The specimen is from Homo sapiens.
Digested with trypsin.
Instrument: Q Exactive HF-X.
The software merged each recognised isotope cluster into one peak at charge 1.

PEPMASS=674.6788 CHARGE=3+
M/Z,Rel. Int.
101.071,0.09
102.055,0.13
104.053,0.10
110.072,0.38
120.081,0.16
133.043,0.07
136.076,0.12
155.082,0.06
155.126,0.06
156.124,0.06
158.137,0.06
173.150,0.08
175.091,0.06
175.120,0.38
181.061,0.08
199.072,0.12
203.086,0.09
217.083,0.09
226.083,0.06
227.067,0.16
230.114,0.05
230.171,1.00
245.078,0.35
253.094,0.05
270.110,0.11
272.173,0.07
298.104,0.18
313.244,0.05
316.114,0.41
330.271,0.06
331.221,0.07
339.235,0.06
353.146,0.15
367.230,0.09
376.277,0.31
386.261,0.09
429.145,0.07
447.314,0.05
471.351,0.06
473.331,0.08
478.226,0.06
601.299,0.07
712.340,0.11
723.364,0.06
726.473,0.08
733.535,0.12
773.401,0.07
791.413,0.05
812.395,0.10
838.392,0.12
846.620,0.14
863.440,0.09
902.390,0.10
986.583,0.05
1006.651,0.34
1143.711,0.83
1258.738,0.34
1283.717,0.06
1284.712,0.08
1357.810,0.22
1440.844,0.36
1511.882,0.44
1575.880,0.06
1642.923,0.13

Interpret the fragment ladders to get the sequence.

With m/z 674.6788 and charge 3+, the precursor has a neutral mass of 2021.015 Da.

Start at 19.018 (water plus a proton) and follow the y series from the C-terminus:
y1 376.277: +357.259 = K(+229.16)
y2 733.535: +357.258 = K(+229.16)
y3 846.620: +113.085 = L/I
y4 1006.651: +160.031 = C(+57.02)
y5 1143.711: +137.060 = H
y6 1258.738: +115.027 = D
y7 1357.810: +99.072 = V
y9 1575.880: +218.070 = perhaps A + M(+15.99), or M + S (order unknown)
Mass difference, last y ion to MH+: 446.14 = a gap that this step does not resolve

Reading from the N-terminal end, the b series starts at a proton (1.007):
b2 245.078: +244.071 = perhaps D + E, or M(+15.99) + P (order unknown)
b3 316.114: +71.036 = A

The complement of y 1575.880 lies 131.04 from b 316.114: M

That gives [gap 244.071]AM[gap 218.070]VDHC(cam)LK(tmt)K(tmt); these steps do not settle the rest. Each L may be isoleucine.

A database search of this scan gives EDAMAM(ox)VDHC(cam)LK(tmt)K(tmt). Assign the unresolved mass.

244.071 Da is ED, whose residues add up to 244.070.
218.070 Da is AM(ox), whose residues add up to 218.073.
Calculated mass 2021.015 Da; observed 2021.015 Da.

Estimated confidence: 95%
Peak assignments:
* 102.055 = a1
* 104.053 = immonium M
* 110.072 = immonium H
* 133.043 = immonium C(cam)
* 175.091 = internal AM-CO
* 203.086 = internal AM
* 217.083 = a2
* 227.067 = b2-H2O
* 230.171 = whole tag
* 245.078 = b2
* 253.094 = internal DH
* 298.104 = b3-H2O
* 316.114 = b3
* 376.277 = y1
* 429.145 = b4-H2O
* 471.351 = internal LK(tmt)
* 733.535 = y2
* 846.620 = y3
* 1006.651 = y4
* 1143.711 = y5
* 1258.738 = y6
* 1357.810 = y7
* 1440.844 = y8-CH4SO
* 1511.882 = y9-CH4SO
* 1575.880 = y9
* 1642.923 = y10-CH4SO